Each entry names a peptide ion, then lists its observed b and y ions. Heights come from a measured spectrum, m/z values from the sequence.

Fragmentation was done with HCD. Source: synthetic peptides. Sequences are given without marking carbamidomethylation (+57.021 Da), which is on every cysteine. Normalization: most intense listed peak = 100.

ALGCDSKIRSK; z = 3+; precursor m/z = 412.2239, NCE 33
{525.772, 100} y9²⁺
{503.330, 27} y4
{833.484, 26} y7
{718.457, 24} y6
{497.261, 19} y8²⁺
{582.314, 18} y10²⁺
{147.113, 14} y1
{359.732, 14} y6²⁺
{390.246, 13} y3
{631.425, 11} y5
{185.128, 10} b2
{417.246, 9} y7²⁺
{234.145, 4} y2
{1050.536, 2} y9
{316.216, 2} y5²⁺
{993.515, 1} y8
{242.150, 1} b3
{252.169, 1} y4²⁺

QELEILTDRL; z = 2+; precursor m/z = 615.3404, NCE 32
{617.362, 100} y5
{730.446, 71} y6
{972.572, 64} y8
{859.488, 63} y7
{504.278, 49} y4
{258.108, 27} b2
{549.793, 25} b9²⁺
{288.203, 20} y2
{1101.615, 9} y9
{403.230, 9} y3
{371.193, 9} b3
{500.235, 6} b4
{132.102, 5} y1

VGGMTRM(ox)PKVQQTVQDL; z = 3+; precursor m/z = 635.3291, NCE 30
{132.102, 100} y1
{247.129, 80} y2
{886.943, 55} b16²⁺
{765.400, 37} b14²⁺
{829.429, 36} b15²⁺
{715.866, 31} b13²⁺
{749.343, 28} b7
{665.342, 18} b12²⁺
{157.097, 16} b2
{375.187, 15} y3
{601.313, 11} b11²⁺
{537.283, 9} b10²⁺
{474.256, 7} y4

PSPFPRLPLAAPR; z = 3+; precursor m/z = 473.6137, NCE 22
{617.875, 100} y11²⁺
{661.391, 19} y12²⁺
{185.092, 19} b2
{495.814, 11} y9²⁺
{569.348, 4} y10²⁺
{414.246, 1} y4
{624.383, 1} y6
{429.213, 1} b4
{312.695, 1} y6²⁺
{343.209, 1} y3
{398.229, 1} b7²⁺
{503.298, 1} b9²⁺
{527.330, 1} y5
{175.119, 1} y1
{446.756, 1} b8²⁺
{538.816, 1} b10²⁺
{341.687, 1} b6²⁺